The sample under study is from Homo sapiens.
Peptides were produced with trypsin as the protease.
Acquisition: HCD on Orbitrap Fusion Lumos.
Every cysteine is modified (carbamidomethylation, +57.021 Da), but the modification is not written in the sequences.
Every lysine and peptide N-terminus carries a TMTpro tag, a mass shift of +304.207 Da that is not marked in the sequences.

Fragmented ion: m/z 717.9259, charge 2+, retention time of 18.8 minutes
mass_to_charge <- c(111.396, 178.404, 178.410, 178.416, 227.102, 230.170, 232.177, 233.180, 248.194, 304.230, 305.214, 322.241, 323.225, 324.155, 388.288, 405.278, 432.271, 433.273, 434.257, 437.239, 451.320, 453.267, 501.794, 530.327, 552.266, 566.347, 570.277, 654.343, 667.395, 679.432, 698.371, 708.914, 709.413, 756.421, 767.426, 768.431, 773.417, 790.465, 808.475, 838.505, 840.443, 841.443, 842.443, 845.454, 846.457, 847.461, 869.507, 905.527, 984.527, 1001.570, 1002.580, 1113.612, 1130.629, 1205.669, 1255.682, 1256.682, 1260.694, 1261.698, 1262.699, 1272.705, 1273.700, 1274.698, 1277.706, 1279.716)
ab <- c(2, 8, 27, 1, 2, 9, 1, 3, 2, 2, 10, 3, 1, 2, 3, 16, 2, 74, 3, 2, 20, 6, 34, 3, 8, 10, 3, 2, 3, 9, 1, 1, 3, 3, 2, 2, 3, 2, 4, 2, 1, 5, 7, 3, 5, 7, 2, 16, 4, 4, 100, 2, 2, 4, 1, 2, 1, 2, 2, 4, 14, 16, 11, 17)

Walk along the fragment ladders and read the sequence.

Precursor record: m/z 717.9259 | charge 2+ | neutral mass 1433.837 Da.

With water plus a proton (19.018) as the starting point, the y ladder from the C-terminus reads:
y1 451.320: +432.302 = K(+304.21)
y2 566.347: +115.027 = D
y3 679.432: +113.085 = L/I
y4 808.475: +129.043 = E
y5 905.527: +97.052 = P
y6 1002.580: +97.053 = P
Subtract the last y ion from the whole peptide (MH+): 432.26 = Q with the terminal +304.21

Starting from a proton (1.007), the b series reads from the N-terminus:
b1 433.273: +432.266 = Q with the terminal +304.21
b2 530.327: +97.054 = P
b4 756.421: +226.094 = a gap that may be E + P (this step gives no order)
b5 869.507: +113.086 = L/I
b6 984.527: +115.020 = D
End of the b ladder to MH+ - H2O: 432.31 = K(+304.21)

The assignment is QPPEIDK, and calculation gives its mass as 1433.838 Da. The steps do not tell L from I, so the letters chosen there are not shown by the ladders.

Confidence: confident
Peak assignments:
- internal-PE, 227.102
- tag ion, 305.214
- internal-PPE, 324.155
- a1, 405.278
- b1, 433.273
- internal-PPEI, 437.239
- y1, 451.320
- y5²⁺, 453.267
- y6²⁺, 501.794
- b2, 530.327
- internal-PPEID, 552.266
- y2, 566.347
- y3, 679.432
- precursor-NH3²⁺, 709.413
- b4, 756.421
- y4-H2O, 790.465
- y4, 808.475
- b5, 869.507
- y5, 905.527
- b6, 984.527
- y6, 1002.580